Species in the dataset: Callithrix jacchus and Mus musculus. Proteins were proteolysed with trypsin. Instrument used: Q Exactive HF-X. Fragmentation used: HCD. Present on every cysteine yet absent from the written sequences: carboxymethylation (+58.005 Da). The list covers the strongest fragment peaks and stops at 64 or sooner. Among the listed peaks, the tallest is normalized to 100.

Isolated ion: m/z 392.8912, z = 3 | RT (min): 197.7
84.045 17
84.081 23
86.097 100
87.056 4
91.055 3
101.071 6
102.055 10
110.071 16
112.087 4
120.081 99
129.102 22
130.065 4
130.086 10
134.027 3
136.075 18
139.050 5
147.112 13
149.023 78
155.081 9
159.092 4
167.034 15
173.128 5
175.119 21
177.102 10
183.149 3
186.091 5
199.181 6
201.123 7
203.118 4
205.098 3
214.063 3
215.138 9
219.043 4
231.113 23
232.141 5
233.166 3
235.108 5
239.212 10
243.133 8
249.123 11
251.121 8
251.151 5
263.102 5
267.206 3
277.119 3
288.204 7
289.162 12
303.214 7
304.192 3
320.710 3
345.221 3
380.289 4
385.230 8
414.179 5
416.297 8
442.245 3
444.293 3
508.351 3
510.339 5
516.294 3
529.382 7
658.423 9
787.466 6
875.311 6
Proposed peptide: EFLEEIIKR
Confidence: 0.99
Mods: none
Theoretical neutral mass: 1175.6550 Da
Error: -2.8 ppm
Backbone bonds with an ion: 7 of 8
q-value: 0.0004
Measured neutral mass: 1175.652 Da
Order not fixed by the main ion series: E1-F2
Peaks accounted for: 175.119 [y1]; 303.214 [y2]; 416.297 [y3]; 529.382 [y4]; 658.423 [y5]; 787.466 [y6]; 277.119 [b2]; 320.710 [y5-H2O^2]; 385.230 [y6-H2O^2]; 102.055 [a1]; 249.123 [a2]; 84.045 [imm E-H2O]; 84.081 [imm K-NH3]; 86.097 [imm L/I]; 112.087 [imm R-NH3]; 120.081 [imm F]